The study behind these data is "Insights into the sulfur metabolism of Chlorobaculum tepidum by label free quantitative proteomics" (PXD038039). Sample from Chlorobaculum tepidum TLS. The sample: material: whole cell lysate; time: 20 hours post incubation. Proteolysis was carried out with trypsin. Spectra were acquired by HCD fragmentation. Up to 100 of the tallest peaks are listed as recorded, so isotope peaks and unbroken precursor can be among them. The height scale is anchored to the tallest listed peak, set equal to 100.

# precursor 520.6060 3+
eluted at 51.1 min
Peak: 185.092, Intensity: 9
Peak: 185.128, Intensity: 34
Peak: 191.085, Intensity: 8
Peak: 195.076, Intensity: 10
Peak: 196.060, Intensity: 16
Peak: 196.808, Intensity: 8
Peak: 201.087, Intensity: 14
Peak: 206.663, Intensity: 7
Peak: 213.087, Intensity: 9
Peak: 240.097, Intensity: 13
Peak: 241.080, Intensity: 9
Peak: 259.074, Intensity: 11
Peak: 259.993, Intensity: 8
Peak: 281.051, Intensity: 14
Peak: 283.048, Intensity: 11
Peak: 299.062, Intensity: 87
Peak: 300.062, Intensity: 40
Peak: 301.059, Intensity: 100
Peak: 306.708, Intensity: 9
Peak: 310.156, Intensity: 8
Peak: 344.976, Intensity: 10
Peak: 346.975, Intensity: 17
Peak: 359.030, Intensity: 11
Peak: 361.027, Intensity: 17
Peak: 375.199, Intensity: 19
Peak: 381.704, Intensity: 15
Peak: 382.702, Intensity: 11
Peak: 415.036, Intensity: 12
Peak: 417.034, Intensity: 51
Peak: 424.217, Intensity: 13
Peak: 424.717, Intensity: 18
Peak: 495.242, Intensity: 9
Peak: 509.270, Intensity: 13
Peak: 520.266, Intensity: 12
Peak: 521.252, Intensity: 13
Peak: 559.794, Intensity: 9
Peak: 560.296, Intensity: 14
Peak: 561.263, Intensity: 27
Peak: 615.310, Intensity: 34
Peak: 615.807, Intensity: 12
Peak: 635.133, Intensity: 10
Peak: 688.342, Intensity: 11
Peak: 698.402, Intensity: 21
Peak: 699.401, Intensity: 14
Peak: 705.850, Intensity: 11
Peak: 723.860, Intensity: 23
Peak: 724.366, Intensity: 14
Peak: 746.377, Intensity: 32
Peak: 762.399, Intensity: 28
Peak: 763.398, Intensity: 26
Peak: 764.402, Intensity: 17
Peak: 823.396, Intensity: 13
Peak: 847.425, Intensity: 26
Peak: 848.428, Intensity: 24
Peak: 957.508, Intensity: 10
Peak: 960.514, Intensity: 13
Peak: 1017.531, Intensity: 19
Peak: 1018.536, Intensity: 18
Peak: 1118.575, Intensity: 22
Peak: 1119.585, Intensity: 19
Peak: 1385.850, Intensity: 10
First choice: AMRPSGTLNAIINAM
Assignment confidence: about even, 60%
Fragment assignments:
y6-NH3 615.310
y7 746.377
y9 960.514
y10 1017.531
y10+i 1018.536